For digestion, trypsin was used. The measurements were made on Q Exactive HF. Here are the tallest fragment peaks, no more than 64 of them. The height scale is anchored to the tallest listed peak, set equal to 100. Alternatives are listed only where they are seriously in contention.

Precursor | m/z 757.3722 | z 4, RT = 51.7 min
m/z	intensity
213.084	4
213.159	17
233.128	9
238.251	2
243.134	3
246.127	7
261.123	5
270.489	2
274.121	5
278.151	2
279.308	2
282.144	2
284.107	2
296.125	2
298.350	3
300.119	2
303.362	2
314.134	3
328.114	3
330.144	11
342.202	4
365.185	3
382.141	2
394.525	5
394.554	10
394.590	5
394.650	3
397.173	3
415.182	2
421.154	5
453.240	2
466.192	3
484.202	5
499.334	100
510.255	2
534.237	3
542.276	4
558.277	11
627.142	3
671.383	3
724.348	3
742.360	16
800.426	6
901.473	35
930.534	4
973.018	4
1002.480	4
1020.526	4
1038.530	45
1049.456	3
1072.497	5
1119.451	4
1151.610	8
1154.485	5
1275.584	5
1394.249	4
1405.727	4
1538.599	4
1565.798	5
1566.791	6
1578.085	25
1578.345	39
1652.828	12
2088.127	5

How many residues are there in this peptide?
27 residues long.

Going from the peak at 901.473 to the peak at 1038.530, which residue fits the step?
Spacing 137.057 -> histidine (H), residue mass 137.059.

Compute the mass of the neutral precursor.
3025.460 Da; that is (m/z − 1.00728) times 4.

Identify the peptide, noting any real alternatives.
VIETDPSPYC[+57.0215]IVSPDTTIHTEGDPVKR (secure)

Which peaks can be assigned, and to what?
- 213.159: b2
- 233.128: internal-PY-CO
- 243.134: internal-IE
- 246.127: internal-C[+57.0215]I-CO
- 261.123: internal-PY
- 274.121: internal-C[+57.0215]I
- 282.144: internal-PSP
- 296.125: internal-TDP-H2O
- 300.119: internal-DPS
- 314.134: internal-TDP
- 342.202: b3
- 397.173: internal-DPSP
- 415.182: internal-PDTT
- 421.154: internal-PYC[+57.0215]
- 499.334: y4
- 534.237: internal-PYC[+57.0215]I
- 558.277: b5
- 671.383: y6
- 724.348: b7-H2O
- 742.360: b7
- 800.426: y7
- 901.473: y8
- 1002.480: b9
- 1020.526: y9-H2O
- 1038.530: y9
- 1151.610: y10
- 1275.584: b11
- 1565.798: y14
- 1566.791: y14 13C
- 1652.828: y15

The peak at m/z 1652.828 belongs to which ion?
m/z 1652.828: y15, the last 15 residues (SPDTTIHTEGDPVKR), charge 1+.

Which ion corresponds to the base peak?
m/z 499.334 = y4; the last 4 residues (PVKR), charge 1+.

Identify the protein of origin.
vesicle-fusing ATPase (G4M0P7), residues 162 to 188.